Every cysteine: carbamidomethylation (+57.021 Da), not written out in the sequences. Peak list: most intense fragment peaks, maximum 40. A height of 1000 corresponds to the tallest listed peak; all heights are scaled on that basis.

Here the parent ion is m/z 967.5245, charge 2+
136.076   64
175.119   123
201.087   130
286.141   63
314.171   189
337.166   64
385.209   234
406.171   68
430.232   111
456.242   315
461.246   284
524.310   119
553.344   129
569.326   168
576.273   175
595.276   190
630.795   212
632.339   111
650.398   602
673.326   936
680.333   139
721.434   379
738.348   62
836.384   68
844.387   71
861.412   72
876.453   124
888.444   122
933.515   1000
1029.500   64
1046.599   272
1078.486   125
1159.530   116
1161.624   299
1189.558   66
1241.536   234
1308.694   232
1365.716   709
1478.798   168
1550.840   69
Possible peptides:
#1 AELAALGFDLPDAPPPLAR	0.99
Mods: none | Chemical formula: C89H140N22O26 | Explained intensity: 58% | Bonds covered: 13 of 18 | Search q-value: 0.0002 | Precursor neutral mass: 1933.034 Da
Interpreted peaks: 933.515 [y9]; 1365.716 [y13]; 650.398 [y6]; 721.434 [y7]; 456.242 [b5]; 1161.624 [y11]; 1046.599 [y10]; 385.209 [b4]; 1308.694 [y12]; 314.171 [b3]; 569.326 [b6]; 1478.798 [y14]; 201.087 [b2]; 553.344 [y5]; 175.119 [y1]; 888.444 [b9]

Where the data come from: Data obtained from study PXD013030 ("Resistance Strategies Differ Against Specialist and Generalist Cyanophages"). Sample conditions: organism: Synechococcus; treatment: cyanophage infection. Digestion protease: trypsin. The spectra come from Q Exactive, and fragmentation was by HCD.